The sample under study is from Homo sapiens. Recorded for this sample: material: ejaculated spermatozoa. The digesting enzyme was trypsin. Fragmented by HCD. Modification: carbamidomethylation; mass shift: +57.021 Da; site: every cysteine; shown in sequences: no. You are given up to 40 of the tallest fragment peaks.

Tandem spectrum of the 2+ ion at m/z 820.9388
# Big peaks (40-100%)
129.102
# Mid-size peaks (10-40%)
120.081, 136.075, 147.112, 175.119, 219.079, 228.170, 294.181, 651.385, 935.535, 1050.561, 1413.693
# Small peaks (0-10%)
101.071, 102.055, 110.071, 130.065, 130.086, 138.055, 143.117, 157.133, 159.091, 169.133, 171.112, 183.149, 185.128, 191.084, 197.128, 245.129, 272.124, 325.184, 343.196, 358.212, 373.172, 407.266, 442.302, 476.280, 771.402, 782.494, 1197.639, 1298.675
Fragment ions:
- 147.112: y1
- 294.181: y2
- 407.266: y3
- 651.385: y5
- 935.535: y8
- 1050.561: y9
- 1197.639: y10
- 1298.675: y11
- 1413.693: y12
- 771.402: y13^2+
- 228.170: b2
- 343.196: b3
- 129.102: y1-H2O
- 130.086: y1-NH3
- 325.184: b3-H2O
- 245.129: int(PF)
- 358.212: int(LPF)
- 120.081: imm. F
Candidate: VKDTFN(+0.98)GNLPFLFK
Confidence: 98%
Formula: C79H117N17O21
Calculated mass: 1639.8610 Da
Precursor mass error: +1.3 ppm
Cleavages seen: 10 of 13